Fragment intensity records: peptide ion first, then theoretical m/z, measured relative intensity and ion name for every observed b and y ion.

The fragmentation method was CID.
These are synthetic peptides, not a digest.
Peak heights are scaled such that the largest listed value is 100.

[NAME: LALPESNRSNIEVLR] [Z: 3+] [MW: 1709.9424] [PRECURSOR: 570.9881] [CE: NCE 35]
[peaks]
175.119(1) y1
185.128(21) b2
258.661(1) y4++
288.203(1) y2
298.213(29) b3
315.203(1) y5++
372.224(1) y6++
387.271(2) y3
395.265(1) b4
441.246(1) b8++
484.762(2) b9++
493.791(1) y8++
516.314(6) y4
524.308(2) b5
541.783(4) b10++
550.812(3) y9++
594.328(6) y10++
598.325(5) b11++
611.340(1) b6
629.398(2) y5
658.849(6) y11++
712.381(1) b13++
725.383(2) b7
743.441(1) y6
763.918(100) y13++
768.923(1) b14++
799.436(21) y14++
830.473(1) y7
881.484(1) b8
968.516(1) b9
1082.559(1) b10
1195.643(1) b11
END

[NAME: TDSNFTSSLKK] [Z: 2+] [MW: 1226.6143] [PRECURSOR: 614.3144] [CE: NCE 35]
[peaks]
217.082(6) b2
275.208(3) y2
304.114(2) b3
332.205(1) y6++
388.292(2) y3
405.740(1) y7++
418.157(2) b4
462.761(3) y8++
475.324(5) y4
506.277(100) y9++
541.262(1) b10++
562.356(12) y5
563.791(12) y10++
565.225(10) b5
663.404(34) y6
666.273(2) b6
753.305(1) b7
810.472(22) y7
840.337(1) b8
924.515(11) y8
953.421(2) b9
1011.547(18) y9
1081.516(2) b10
1126.574(1) y10
END

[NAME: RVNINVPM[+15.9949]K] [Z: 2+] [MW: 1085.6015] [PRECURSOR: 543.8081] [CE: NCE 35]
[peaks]
242.156(1) b4++
256.177(1) b2
294.148(3) y2
299.177(1) b5++
348.711(2) b6++
370.220(2) b3
391.201(56) y3
397.238(3) b7++
470.755(1) b8++
483.304(4) b4
490.269(5) y4
597.347(12) b5
604.312(2) y5
696.415(100) b6
717.396(1) y6
793.468(2) b7
831.439(1) y7
930.508(1) y8
940.503(10) b8
END

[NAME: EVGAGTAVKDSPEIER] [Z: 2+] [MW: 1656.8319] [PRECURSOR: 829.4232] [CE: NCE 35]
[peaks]
286.140(1) b3
304.162(2) y2
357.177(1) b4
407.227(1) b9++
414.198(1) b5
417.246(12) y3
487.251(3) y8++
508.256(1) b11++
515.246(3) b6
536.785(1) y9++
546.288(3) y4
572.304(4) y10++
586.283(8) b7
621.304(2) b13++
622.828(6) y11++
643.341(24) y5
651.338(26) y12++
677.846(2) b14++
685.352(10) b8
686.857(13) y13++
715.368(39) y14++
730.373(100) y6
742.367(1) b15++
813.446(9) b9
845.400(55) y7
928.473(37) b10
973.495(72) y8
1015.505(9) b11
1072.563(41) y9
1112.558(1) b12
1143.600(27) y10
1241.601(7) b13
1244.648(9) y11
1301.670(14) y12
1354.685(3) b14
1372.707(1) y13
1429.728(4) y14
1483.728(7) b15
1528.797(1) y15
END

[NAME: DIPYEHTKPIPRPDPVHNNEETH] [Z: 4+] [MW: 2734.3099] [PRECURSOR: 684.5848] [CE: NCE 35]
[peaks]
229.118(4) b2
257.124(7) y2
258.108(1) y4++
294.123(1) y7+++
326.171(1) b3
327.146(1) y8+++
328.831(1) b8+++
361.182(1) b9+++
372.151(1) y6++
378.172(1) b6++
386.167(2) y3
430.190(1) y11+++
431.228(1) b11+++
440.681(16) y7++
482.224(1) y12+++
483.261(1) b12+++
489.234(1) b4
490.215(3) y8++
492.743(1) b8++
514.575(1) y13+++
515.210(2) y4
515.612(2) b13+++
538.741(60) y9++
552.269(1) y14+++
553.954(3) b14+++
584.620(5) y15+++
586.305(2) b15+++
596.255(2) y10++
618.277(6) b5
619.328(5) b16+++
629.253(9) y5
644.781(3) y11++
665.015(18) b17+++
703.029(4) b18+++
706.687(19) y18+++
722.832(2) y12++
743.295(14) y6
749.702(16) y19+++
755.336(3) b6
771.358(4) y13++
772.915(8) b13++
830.428(100) b14++
836.407(3) y21+++
856.384(3) b7
860.754(22) b22+++
874.102(1) y22+++
876.427(23) y15++
878.954(3) b15++
880.354(6) y7
928.489(14) b16++
940.474(5) y16++
979.423(1) y8
984.479(1) b8
990.998(1) y17++
997.018(4) b17++
1059.527(3) y18++
1076.476(18) y9
1081.531(1) b9
1111.061(1) b19++
1124.049(1) y19++
1175.582(1) b20++
1191.503(1) y10
1194.615(1) b10
1205.580(1) y20++
1240.104(1) b21++
1288.555(1) y11
1291.668(1) b11
END